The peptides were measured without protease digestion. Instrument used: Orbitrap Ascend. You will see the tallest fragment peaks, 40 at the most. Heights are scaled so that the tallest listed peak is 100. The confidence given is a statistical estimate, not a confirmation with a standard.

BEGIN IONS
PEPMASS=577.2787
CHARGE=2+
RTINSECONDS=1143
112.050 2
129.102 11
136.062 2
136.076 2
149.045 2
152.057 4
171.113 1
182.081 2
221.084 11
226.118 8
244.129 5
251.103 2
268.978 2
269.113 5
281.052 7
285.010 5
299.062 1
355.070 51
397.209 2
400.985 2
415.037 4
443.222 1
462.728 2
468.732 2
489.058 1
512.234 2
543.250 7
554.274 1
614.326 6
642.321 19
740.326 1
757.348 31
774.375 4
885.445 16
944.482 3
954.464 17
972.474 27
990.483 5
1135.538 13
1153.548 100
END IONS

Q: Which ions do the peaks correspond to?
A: 182.081 = y1 | 269.113 = y2 | 397.209 = y3 | 512.234 = y4 | 543.250 = b5 | 642.321 = b6 | 757.348 = b7 | 885.445 = b8 | 443.222 = b8++ | 972.474 = b9 | 251.103 = y2-H2O | 740.326 = b7-NH3 | 954.464 = b9-H2O | 614.326 = a6 | 944.482 = a9 | 1153.548 = precursor | 136.076 = Y immonium

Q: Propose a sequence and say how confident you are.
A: REEGAVDKSY
Reliability: 0.99

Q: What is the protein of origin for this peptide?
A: Condensin-2 complex subunit G2 (NCAPG2, Q86XI2), residues 697 to 706.

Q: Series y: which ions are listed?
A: y1, y2, y3 and y4.